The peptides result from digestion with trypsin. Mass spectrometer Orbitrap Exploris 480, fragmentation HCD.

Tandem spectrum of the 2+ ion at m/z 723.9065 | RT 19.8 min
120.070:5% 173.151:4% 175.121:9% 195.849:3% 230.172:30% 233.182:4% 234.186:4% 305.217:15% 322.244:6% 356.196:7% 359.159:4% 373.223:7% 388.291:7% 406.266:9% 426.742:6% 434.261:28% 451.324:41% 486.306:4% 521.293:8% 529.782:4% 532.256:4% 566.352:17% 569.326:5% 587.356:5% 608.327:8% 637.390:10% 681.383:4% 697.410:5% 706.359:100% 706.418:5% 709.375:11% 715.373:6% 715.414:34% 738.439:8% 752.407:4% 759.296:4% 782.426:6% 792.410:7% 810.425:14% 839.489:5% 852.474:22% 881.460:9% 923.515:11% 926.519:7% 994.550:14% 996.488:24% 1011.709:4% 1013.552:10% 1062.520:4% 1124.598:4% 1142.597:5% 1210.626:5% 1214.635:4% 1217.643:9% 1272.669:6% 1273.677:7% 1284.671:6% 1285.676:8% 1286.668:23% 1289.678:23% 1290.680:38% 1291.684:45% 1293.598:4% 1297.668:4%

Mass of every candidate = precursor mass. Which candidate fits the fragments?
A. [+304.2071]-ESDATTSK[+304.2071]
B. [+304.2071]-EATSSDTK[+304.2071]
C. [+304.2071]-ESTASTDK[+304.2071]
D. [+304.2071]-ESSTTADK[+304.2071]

The answer is [+304.2071]-ESSTTADK[+304.2071], option D. Tally of matched b and y ions: 6 for A, 4 for B, 8 for C and 14 for D.

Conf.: high, 99%
Identified fragments: 451.32 y1, 434.26 b1, 996.49 b7, 566.35 y2, 305.22 intact tag, 810.43 b5, 709.38 b4, 637.39 y3, 1013.55 y7, 881.46 b6, 406.27 a1, 608.33 b3, 521.29 b2, 738.44 y4, 792.41 b5-H2O, 926.52 y6, 782.43 a5, 839.49 y5, 681.38 a4